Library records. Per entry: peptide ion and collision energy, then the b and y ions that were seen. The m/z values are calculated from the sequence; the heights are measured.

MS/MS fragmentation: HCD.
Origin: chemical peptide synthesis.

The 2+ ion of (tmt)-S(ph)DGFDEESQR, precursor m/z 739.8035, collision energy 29
175.119 (0.350) (y1)
303.178 (0.080) (y2)
390.210 (0.360) (y3)
397.169 (0.210) (b1)
512.195 (0.590) (b2)
519.252 (0.310) (y4)
569.217 (0.070) (b3)
648.295 (1.000) (y5)
716.285 (0.130) (b4)
763.322 (0.170) (y6)
831.312 (0.590) (b5)
960.355 (0.140) (b6)
967.412 (0.780) (y8)
1082.438 (0.240) (y9)
1089.397 (0.200) (b7)
1304.488 (0.050) (b9)

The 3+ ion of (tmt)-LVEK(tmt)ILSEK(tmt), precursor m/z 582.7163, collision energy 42
343.254 (1.000) (b1)
376.276 (0.740) (y1)
442.323 (0.460) (b2)
464.815 (0.680) (b4^2)
505.318 (0.280) (y2)
521.357 (0.470) (b5^2)
571.365 (0.420) (b3)
577.899 (0.320) (b6^2)
588.392 (0.470) (y6^2)
592.350 (0.860) (y3)
621.415 (0.130) (b7^2)
652.913 (0.240) (y7^2)
685.937 (0.120) (b8^2)
702.447 (0.450) (y8^2)
705.434 (0.660) (y4)
818.518 (0.310) (y5)
928.623 (0.050) (b4)
1041.707 (0.040) (b5)
1154.791 (0.030) (b6)
1175.776 (0.020) (y6)

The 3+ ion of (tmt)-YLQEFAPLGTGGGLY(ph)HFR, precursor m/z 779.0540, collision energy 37
175.119 (0.100) (y1)
322.187 (0.070) (y2)
351.642 (0.020) (y4^2)
393.234 (0.140) (b1)
408.184 (0.020) (y5^2)
436.694 (0.040) (y6^2)
459.246 (0.090) (y3)
465.205 (0.070) (y7^2)
493.716 (0.110) (y8^2)
506.318 (0.250) (b2)
544.240 (0.050) (y9^2)
572.750 (0.050) (y10^2)
629.292 (0.020) (y11^2)
634.376 (0.300) (b3)
677.819 (0.100) (y12^2)
702.276 (0.120) (y4)
763.419 (1.000) (b4)
815.360 (0.030) (y5)
872.381 (0.090) (y6)
910.487 (0.530) (b5)
929.403 (0.120) (y7)
981.524 (0.560) (b6)
986.424 (0.260) (y8)
1087.472 (0.110) (y9)
1144.494 (0.290) (y10)
1191.661 (0.020) (b8)
1257.578 (0.090) (y11)
1354.630 (0.120) (y12)

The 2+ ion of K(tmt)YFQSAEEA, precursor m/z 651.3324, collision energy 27
219.098 (0.339) (y2)
348.140 (0.242) (y3)
398.731 (0.161) (b4^2)
442.247 (0.371) (b5^2)
477.766 (0.419) (b6^2)
521.328 (0.613) (b2)
542.287 (0.532) (b7^2)
606.809 (0.290) (b8^2)
668.397 (0.532) (b3)
796.456 (1.000) (b4)
883.488 (0.597) (b5)
954.525 (0.742) (b6)
1083.567 (0.613) (b7)

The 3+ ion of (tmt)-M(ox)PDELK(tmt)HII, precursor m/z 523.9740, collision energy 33
245.186 (0.100) (y2)
370.255 (0.030) (y4^2)
377.206 (0.070) (b1)
382.245 (0.130) (y3)
426.797 (0.050) (y5^2)
491.318 (0.130) (y6^2)
548.832 (0.050) (y7^2)
589.285 (0.110) (b3)
594.839 (1.000) (b6^2)
597.358 (0.050) (y8^2)
663.368 (0.450) (b7^2)
718.328 (0.080) (b4)
739.503 (0.030) (y4)
831.412 (0.010) (b5)

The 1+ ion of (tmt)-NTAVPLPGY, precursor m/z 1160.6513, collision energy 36
239.103 (0.010) (y2)
336.155 (0.190) (y3)
344.213 (0.110) (b1)
445.261 (0.350) (b2)
449.239 (0.010) (y4)
516.298 (1.000) (b3)
615.366 (0.600) (b4)
712.419 (0.050) (b5)
825.503 (0.040) (b6)

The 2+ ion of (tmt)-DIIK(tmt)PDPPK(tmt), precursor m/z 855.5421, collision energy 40
345.197 (0.290) (b1)
376.276 (0.740) (y1)
458.281 (0.250) (b2)
464.815 (0.040) (b4^2)
473.328 (0.340) (y2)
570.381 (1.000) (y3)
570.855 (0.310) (b6^2)
571.365 (0.390) (b3)
685.408 (0.020) (y4)
782.461 (0.030) (y5)
928.623 (0.230) (b4)
1025.676 (0.010) (b5)
1139.719 (0.030) (y6)
1140.703 (0.400) (b6)

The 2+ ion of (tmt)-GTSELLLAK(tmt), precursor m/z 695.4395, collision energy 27
287.192 (0.200) (b1)
376.276 (0.930) (y1)
388.239 (0.290) (b2)
447.313 (1.000) (y2)
475.271 (0.170) (b3)
560.397 (0.710) (y3)
604.314 (0.580) (b4)
673.481 (0.430) (y4)
717.398 (0.660) (b5)
786.565 (0.380) (y5)
830.482 (0.650) (b6)
915.608 (0.100) (y6)
943.566 (0.480) (b7)
1002.640 (0.120) (y7)
1014.603 (0.360) (b8)
1103.687 (0.070) (y8)

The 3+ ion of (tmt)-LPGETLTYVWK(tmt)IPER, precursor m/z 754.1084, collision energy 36
175.119 (0.306) (y1)
343.254 (1.000) (b1)
401.214 (0.333) (y3)
436.282 (0.028) (y5^2)
514.298 (0.139) (y4)
529.321 (0.083) (y6^2)
578.856 (0.056) (y7^2)
626.371 (0.167) (b4)
660.387 (0.083) (y8^2)
710.911 (0.083) (y9^2)
727.419 (0.194) (b5)
767.453 (0.028) (y10^2)
817.977 (0.083) (y11^2)
840.503 (0.083) (b6)
871.556 (0.111) (y5)
874.013 (0.139) (b11^2)
882.498 (0.028) (y12^2)
911.009 (0.056) (y13^2)
930.555 (0.056) (b12^2)
941.551 (0.111) (b7)
959.535 (0.917) (y14^2)
1043.603 (0.056) (b14^2)
1057.636 (0.194) (y6)
1104.614 (0.056) (b8)
1156.704 (0.111) (y7)
1203.682 (0.028) (b9)
1319.767 (0.056) (y8)
1420.815 (0.056) (y9)

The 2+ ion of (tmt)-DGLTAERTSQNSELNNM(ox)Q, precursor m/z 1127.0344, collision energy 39
147.076 (0.210) (y1)
294.112 (0.220) (y2)
345.197 (1.000) (b1)
402.219 (0.450) (b2)
408.155 (0.040) (y3)
515.303 (0.430) (b3)
580.809 (0.030) (b9^2)
616.350 (0.320) (b4)
644.838 (0.090) (b10^2)
687.387 (0.230) (b5)
701.860 (0.140) (b11^2)
745.376 (0.130) (b12^2)
809.897 (0.600) (b13^2)
816.430 (0.260) (b6)
866.439 (0.200) (b14^2)
923.461 (0.370) (b15^2)
980.482 (0.290) (b16^2)
1160.611 (0.040) (b9)
1288.669 (0.040) (b10)
1402.712 (0.030) (b11)
1489.744 (0.010) (b12)
1618.787 (0.060) (b13)
1731.871 (0.020) (b14)
1845.914 (0.040) (b15)

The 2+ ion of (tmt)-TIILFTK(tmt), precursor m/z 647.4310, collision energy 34
331.218 (0.780) (b1)
376.276 (0.420) (y1)
444.302 (0.950) (b2)
477.323 (0.570) (y2)
557.386 (1.000) (b3)
624.392 (0.900) (y3)
670.470 (0.790) (b4)
737.476 (0.940) (y4)
817.539 (0.330) (b5)
850.560 (0.710) (y5)
918.586 (0.170) (b6)
963.644 (0.400) (y6)

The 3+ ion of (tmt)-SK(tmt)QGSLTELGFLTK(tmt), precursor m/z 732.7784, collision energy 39
317.202 (0.050) (b1)
337.734 (0.060) (b2^2)
376.276 (0.510) (y1)
401.763 (0.090) (b3^2)
430.274 (0.110) (b4^2)
473.790 (0.550) (b5^2)
477.323 (0.780) (y2)
518.816 (0.020) (y7^2)
530.332 (0.360) (b6^2)
580.856 (0.490) (b7^2)
590.407 (0.360) (y3)
645.377 (1.000) (b8^2)
674.460 (0.020) (b2)
701.919 (0.260) (b9^2)
730.430 (0.420) (b10^2)
737.476 (0.140) (y4)
794.497 (0.390) (y5)
802.519 (0.020) (b3)
803.964 (0.100) (b11^2)
859.540 (0.010) (b4)
860.506 (0.040) (b12^2)
907.581 (0.110) (y6)
911.030 (0.010) (b13^2)
940.567 (0.010) (y13^2)
946.572 (0.030) (b5)
1036.624 (0.050) (y7)
1059.656 (0.020) (b6)
1137.672 (0.040) (y8)
1160.704 (0.020) (b7)
1289.747 (0.020) (b8)

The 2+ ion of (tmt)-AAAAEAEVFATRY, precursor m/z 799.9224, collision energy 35
182.081 (0.020) (y1)
301.207 (0.840) (b1)
338.182 (0.100) (y2)
372.244 (0.670) (b2)
439.230 (0.070) (y3)
443.282 (0.560) (b3)
510.267 (0.100) (y4)
514.319 (0.370) (b4)
643.361 (0.620) (b5)
657.336 (0.100) (y5)
709.385 (0.150) (b12^2)
714.398 (0.450) (b6)
756.404 (0.350) (y6)
843.441 (1.000) (b7)
885.446 (0.070) (y7)
942.509 (0.390) (b8)
956.484 (0.270) (y8)
1085.526 (0.090) (y9)
1089.578 (0.090) (b9)
1156.563 (0.150) (y10)
1160.615 (0.030) (b10)
1227.600 (0.160) (y11)
1298.638 (0.210) (y12)